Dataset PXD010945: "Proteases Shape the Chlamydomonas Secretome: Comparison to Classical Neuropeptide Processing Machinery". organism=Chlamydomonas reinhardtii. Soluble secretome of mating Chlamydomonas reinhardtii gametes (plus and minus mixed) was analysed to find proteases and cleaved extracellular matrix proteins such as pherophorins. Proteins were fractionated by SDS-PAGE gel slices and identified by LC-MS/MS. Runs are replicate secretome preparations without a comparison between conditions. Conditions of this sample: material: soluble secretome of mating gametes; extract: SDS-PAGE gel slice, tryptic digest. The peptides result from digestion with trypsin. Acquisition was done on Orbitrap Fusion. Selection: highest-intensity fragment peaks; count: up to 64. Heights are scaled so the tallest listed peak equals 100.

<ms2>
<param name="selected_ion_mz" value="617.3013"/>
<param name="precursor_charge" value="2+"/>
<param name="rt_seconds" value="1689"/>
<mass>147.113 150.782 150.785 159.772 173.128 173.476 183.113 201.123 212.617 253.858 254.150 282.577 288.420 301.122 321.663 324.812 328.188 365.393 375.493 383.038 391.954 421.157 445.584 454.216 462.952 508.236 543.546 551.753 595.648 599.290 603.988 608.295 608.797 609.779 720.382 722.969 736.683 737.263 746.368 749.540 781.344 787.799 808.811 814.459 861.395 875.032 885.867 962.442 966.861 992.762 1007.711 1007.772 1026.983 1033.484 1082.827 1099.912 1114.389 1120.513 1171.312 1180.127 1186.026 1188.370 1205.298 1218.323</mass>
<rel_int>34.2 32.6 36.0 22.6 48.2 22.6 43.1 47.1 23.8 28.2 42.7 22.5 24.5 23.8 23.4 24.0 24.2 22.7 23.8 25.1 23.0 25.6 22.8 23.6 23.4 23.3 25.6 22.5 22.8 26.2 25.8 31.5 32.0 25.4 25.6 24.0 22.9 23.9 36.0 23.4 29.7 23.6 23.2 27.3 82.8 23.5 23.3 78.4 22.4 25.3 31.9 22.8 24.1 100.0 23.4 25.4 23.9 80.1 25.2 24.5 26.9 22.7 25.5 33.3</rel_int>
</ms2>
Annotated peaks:
y1 147.113
y6 746.368
y7 861.395
y8 962.442
y9 1033.484
y10 1120.513
b2 201.123
y9-H2O(2+) 508.236
y10-H2O(2+) 551.753
b2-H2O 183.113
b3-H2O 254.150
a2 173.128
p-H2O(2+) 608.295
p-H2O(2+) M+1 608.797
Candidate sequences: {"LSATDQDQEVK": 0.99}
Calculated monoisotopic mass: 1232.5885 Da; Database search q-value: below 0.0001; Order not shown by the fragments: Q6-V10